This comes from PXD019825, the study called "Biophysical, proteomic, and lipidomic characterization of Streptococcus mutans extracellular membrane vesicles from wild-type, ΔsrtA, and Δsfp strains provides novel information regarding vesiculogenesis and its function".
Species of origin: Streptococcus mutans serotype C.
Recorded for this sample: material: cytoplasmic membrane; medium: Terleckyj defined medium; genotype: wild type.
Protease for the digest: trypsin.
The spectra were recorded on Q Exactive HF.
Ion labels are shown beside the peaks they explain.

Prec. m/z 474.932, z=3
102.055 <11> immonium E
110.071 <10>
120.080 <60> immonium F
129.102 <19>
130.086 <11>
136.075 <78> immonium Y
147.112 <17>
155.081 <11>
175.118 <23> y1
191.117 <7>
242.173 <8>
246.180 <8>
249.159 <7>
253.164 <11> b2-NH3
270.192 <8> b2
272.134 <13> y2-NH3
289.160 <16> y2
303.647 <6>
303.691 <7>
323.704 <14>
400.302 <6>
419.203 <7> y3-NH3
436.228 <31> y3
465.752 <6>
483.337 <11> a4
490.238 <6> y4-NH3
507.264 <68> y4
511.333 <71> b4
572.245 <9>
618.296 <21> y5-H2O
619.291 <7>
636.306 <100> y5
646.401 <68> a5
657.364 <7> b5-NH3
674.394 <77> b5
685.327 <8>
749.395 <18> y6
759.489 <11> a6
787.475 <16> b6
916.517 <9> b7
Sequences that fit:
- IRLQYLEAFNR [99%]
Monoisotopic mass: 1421.7779 Da
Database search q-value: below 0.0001
Protein's organism: Streptococcus mutans
Neutral mass: 1421.774 Da
Order not shown by the fragments: I1-R2, L3-Q4